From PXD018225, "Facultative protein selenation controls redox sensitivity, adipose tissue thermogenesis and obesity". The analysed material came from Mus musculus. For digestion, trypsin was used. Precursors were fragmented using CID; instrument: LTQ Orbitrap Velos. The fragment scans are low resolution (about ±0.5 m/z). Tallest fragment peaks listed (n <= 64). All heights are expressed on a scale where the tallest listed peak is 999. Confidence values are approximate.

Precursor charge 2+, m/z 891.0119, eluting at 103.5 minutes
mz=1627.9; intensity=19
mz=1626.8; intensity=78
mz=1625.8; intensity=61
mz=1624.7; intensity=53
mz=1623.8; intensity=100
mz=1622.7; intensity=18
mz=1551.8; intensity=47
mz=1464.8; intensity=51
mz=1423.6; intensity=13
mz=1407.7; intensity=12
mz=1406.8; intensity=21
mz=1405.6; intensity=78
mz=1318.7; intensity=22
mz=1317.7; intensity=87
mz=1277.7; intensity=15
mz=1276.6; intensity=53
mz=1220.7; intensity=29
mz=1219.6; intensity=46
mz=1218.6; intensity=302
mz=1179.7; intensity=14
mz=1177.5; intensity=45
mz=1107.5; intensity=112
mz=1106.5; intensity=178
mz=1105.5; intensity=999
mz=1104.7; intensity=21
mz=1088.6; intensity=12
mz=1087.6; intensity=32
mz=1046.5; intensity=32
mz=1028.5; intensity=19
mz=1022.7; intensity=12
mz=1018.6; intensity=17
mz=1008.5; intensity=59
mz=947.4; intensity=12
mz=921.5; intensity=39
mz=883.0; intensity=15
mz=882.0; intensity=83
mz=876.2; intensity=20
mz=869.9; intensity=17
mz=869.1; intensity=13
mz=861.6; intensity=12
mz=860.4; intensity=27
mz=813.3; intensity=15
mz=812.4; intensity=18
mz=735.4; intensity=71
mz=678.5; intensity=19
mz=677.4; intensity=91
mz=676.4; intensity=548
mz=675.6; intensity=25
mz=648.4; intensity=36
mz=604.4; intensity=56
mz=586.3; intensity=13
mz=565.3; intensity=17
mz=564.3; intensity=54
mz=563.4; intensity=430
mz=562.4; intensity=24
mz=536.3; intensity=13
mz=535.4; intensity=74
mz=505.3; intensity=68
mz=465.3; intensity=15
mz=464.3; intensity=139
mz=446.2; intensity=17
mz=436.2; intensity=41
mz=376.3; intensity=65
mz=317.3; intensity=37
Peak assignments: 376.3 [y1] | 505.3 [y2] | 604.4 [y3] | 735.4 [y4] | 921.5 [y5] | 1008.5 [y6] | 1105.5 [y7] | 1218.6 [y8] | 1317.7 [y9] | 1464.8 [y10] | 317.3 [b1] | 464.3 [b2] | 563.4 [b3] | 676.4 [b4] | 860.4 [b6] | 1046.5 [b7] | 1177.5 [b8] | 1276.6 [b9] | 1405.6 [b10] | 1087.6 [y7-H2O] | 1028.5 [b7-H2O] | 436.2 [a2] | 535.4 [a3] | 648.4 [a4] | 882.0 [parent-H2O^2+] | 465.3 [b2 iso1] | 564.3 [b3 iso1] | 677.4 [b4 iso1] | 1106.5 [y7 iso1] | 1219.6 [y8 iso1] | 1277.7 [b9 iso1] | 1318.7 [y9 iso1] | 1406.8 [b10 iso1]
Best candidate: [TMT6plex]-SFVLPSWMVEK[TMT6plex], 0.99
Modifications: a TMT 6/10/11-plex tag on the N-terminus and a TMT 6/10/11-plex tag on K11; Elemental formula: C79[13C]8H135N15[15N]2O20S; Calculated monoisotopic mass: 1779.9999 Da; Error: +5.2 ppm; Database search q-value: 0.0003; Precursor neutral mass: 1780.009 Da